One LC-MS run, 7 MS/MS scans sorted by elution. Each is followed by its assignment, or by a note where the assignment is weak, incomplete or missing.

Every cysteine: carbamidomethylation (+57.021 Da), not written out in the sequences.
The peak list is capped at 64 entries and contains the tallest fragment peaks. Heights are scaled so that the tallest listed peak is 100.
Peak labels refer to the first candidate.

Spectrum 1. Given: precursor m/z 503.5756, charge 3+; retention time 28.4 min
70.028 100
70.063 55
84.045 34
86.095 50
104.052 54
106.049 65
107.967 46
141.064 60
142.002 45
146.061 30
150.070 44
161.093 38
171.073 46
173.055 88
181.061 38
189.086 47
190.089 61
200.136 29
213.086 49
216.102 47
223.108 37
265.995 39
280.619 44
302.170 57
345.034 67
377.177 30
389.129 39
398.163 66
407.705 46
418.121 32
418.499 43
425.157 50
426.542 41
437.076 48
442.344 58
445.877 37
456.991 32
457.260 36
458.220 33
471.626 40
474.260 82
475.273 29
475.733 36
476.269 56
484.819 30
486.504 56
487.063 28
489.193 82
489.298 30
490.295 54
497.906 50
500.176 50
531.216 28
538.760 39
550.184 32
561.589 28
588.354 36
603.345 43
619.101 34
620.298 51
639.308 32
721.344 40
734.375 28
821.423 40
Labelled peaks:
489.298: y5
603.345: y6
734.375: y7
821.423: y8
189.086: b2
489.193: b5
161.093: a2
84.045: immonium Q-NH3
86.095: immonium L/I
104.052: immonium M
Likeliest peptide: TSGQDAQSMNITAGK (prob. 90%)
Formula: C59H101N19O25S | Calculated monoisotopic mass: 1507.6937 Da | Precursor error: +7.5 ppm | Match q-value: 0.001 | Residues whose order the peaks leave open: T1-S2, G3-D5, A6-Q7, I11-K15

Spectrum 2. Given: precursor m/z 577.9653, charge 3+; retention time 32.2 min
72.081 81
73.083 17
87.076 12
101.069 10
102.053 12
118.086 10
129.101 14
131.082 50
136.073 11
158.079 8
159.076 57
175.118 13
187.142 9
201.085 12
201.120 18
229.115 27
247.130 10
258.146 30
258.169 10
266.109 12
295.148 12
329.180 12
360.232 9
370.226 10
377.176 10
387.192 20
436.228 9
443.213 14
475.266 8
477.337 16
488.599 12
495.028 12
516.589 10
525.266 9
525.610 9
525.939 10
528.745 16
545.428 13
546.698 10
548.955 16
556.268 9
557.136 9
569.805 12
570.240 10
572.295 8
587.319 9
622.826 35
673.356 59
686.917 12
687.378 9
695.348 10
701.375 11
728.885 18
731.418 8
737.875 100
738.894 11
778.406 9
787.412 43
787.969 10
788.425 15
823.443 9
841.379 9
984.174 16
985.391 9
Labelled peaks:
175.118: y1
258.169: y4++
587.319: y10++
622.826: y11++
673.356: y12++
737.875: y13++
787.412: y14++
548.955: y15+++
159.076: b2
258.146: b3
387.192: b4
728.885: y13-H2O++
778.406: y14-H2O++
131.082: a2
572.295: parent-NH3+++
201.085: internal-AE
72.081: immonium V
73.083: immonium V M+1
Likeliest peptide: SAVETAEGEKQSNIIR (prob. 90%)
Formula: C71H122N22O28 | Calculated monoisotopic mass: 1730.8799 Da | Precursor error: -3.4 ppm | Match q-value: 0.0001 | Residues whose order the peaks leave open: E7-S12, N13-I15

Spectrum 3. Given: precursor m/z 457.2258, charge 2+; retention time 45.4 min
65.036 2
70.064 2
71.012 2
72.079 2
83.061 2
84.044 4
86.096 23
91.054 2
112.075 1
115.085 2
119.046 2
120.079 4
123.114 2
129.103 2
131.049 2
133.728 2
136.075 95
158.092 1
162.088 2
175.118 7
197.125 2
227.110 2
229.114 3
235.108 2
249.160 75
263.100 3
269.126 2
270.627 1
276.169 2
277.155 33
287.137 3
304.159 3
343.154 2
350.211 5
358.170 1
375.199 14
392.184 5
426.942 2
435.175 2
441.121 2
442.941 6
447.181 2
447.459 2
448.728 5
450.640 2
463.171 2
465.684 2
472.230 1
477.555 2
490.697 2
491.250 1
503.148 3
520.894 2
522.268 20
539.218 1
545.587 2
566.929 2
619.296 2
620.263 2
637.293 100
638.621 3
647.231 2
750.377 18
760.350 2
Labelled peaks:
175.118: y1
304.159: y2
375.199: y3
522.268: y4
637.293: y5
750.377: y6
277.155: b2
392.184: b3
158.092: y1-NH3
287.137: y2-NH3
358.170: y3-NH3
620.263: y5-NH3
249.160: a2
235.108: internal-DF-CO
263.100: internal-DF
84.044: immonium E-H2O
86.096: immonium L/I
120.079: immonium F
136.075: immonium Y
Likeliest peptide: YLDFAER (prob. 99%)
Formula: C42H60N10O13 | Calculated monoisotopic mass: 912.4341 Da | Precursor error: +3.2 ppm | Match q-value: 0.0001 | Residues whose order the peaks leave open: none

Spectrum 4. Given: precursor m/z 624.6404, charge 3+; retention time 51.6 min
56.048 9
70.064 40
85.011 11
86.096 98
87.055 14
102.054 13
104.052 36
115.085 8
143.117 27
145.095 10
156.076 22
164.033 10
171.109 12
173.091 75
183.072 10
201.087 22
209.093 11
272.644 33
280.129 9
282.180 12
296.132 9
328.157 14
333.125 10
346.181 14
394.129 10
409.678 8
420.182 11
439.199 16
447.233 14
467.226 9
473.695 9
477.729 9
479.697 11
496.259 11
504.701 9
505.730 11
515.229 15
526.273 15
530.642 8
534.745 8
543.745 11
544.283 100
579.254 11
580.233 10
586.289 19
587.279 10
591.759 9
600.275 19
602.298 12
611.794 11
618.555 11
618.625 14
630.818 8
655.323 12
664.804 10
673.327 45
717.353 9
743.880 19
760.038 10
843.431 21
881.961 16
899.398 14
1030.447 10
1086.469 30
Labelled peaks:
346.181: y3
447.233: y4
544.283: y5
272.644: y5++
673.327: y6
843.431: y8
173.091: b2
515.229: b10++
1086.469: b11
543.745: b11++
600.275: b12++
664.804: b13++
526.273: y5-H2O
655.323: y6-H2O
328.157: y6-H2O++
579.254: b6-H2O
145.095: a2
618.625: parent-H2O+++
70.064: immonium P
86.096: immonium L/I
87.055: immonium N
102.054: immonium E
104.052: immonium M
Likeliest peptide: ATGTHEGPFMGIEPTGNR (prob. 90%)
Formula: C79H122N24O27S | Calculated monoisotopic mass: 1870.8632 Da | Precursor error: +19.3 ppm | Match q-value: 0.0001 | Residues whose order the peaks leave open: A1-T2, G3-M10, G16-R18

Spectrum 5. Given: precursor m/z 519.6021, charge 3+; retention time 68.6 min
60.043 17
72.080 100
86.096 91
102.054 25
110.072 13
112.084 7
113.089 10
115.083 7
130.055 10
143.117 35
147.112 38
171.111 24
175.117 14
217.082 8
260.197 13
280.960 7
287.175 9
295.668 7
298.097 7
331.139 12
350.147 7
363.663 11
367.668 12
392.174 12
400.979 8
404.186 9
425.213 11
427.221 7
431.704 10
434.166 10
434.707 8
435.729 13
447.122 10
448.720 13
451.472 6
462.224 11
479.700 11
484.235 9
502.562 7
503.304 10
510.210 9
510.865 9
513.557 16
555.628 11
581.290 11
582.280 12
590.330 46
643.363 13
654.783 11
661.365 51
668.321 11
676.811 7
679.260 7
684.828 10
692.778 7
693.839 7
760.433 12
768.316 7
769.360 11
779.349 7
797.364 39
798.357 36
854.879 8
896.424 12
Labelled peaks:
147.112: y1
260.197: y2
503.304: y4
590.330: y5
295.668: y5++
661.365: y6
760.433: y7
693.839: y12++
171.111: b2
331.139: b3
581.290: b5
668.321: b6
797.364: b7
896.424: b8
448.720: b8++
484.235: b9++
643.363: y6-H2O
684.828: y12-H2O++
779.349: b7-H2O
143.117: a2
769.360: a7
217.082: internal-SE
298.097: internal-CH
60.043: immonium S
72.080: immonium V
86.096: immonium L/I
102.054: immonium E
110.072: immonium H
Likeliest peptide: GLCHISEVASGWIK (prob. 99%)
Formula: C69H109N19O20S | Calculated monoisotopic mass: 1555.7817 Da | Precursor error: +1.8 ppm | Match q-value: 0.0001 | Residues whose order the peaks leave open: G1-L2, H4-I5, G11-W12

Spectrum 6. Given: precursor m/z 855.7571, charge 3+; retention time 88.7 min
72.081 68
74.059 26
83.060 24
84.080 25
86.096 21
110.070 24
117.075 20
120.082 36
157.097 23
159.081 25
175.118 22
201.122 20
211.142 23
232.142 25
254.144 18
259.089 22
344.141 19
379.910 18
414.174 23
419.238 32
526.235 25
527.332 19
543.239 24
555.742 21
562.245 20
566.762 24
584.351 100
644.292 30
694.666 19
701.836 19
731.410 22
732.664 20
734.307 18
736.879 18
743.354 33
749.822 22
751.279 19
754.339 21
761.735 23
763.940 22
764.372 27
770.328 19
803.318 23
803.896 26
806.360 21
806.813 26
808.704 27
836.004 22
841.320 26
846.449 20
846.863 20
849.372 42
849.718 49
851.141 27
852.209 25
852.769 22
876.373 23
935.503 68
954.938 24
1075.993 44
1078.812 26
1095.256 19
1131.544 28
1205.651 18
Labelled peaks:
175.118: y1
527.332: y5
584.351: y6
731.410: y7
935.503: y9
876.373: b9
1131.544: b12
543.239: b6-H2O
644.292: b7-H2O
743.354: b8-H2O
74.059: a1
72.081: immonium V
86.096: immonium L/I
120.082: immonium F
Likeliest peptide: TGSDTVTVDVGVEANGGAFGFGPAAIR (prob. 60%)

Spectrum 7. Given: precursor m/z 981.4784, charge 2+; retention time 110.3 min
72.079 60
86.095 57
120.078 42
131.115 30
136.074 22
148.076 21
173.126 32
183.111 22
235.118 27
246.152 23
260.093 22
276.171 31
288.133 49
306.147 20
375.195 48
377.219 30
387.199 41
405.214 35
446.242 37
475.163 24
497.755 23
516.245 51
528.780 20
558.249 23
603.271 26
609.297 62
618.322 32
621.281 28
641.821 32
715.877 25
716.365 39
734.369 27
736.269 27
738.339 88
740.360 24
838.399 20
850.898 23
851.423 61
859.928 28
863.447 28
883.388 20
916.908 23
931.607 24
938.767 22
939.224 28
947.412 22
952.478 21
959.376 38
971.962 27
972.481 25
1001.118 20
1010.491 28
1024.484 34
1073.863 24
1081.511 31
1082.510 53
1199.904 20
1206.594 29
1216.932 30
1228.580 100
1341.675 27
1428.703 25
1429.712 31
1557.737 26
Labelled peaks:
246.152: y2
375.195: y3
446.242: y4
609.297: y5
738.339: y6
851.423: y7
952.478: y8
1081.511: y9
1228.580: y10
1341.675: y11
1428.703: y12
1557.737: y13
306.147: b3
405.214: b4
621.281: b6
734.369: b7
1010.491: b9
288.133: b3-H2O
387.199: b4-H2O
516.245: b5-H2O
603.271: b6-H2O
716.365: b7-H2O
1206.594: b11-H2O
377.219: a4
972.481: parent-H2O++
72.079: immonium V
86.095: immonium L/I
136.074: immonium Y
1429.712: y12 M+1
Likeliest peptide: FGTVESLFETIEYAEAR (prob. 99%)
Formula: C89H132N20O30 | Calculated monoisotopic mass: 1960.9418 Da | Precursor error: +0.2 ppm | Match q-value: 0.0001 | Residues whose order the peaks leave open: F1-T3, A16-R17

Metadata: The specimen is from Haloferax mediterranei ATCC 33500. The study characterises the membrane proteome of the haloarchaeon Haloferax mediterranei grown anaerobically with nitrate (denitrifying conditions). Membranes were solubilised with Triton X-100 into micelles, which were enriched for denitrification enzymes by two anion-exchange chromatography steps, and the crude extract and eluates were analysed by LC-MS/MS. The sample: strain: R-4 (ATCC 33500); material: membrane fraction (detergent micelles); genotype: wild type; treatment: anaerobic with 50 mM nitrate (denitrifying); time: 6 days anaerobic incubation; medium: 20% salt water with 0.5% yeast extract; extract: Triton X-100 solubilised membrane proteins; method: reversed-phase peptide LC, positive ESI QTOF, Auto MS/MS. Peptides were generated by digestion with trypsin. The fragmentation method was CID.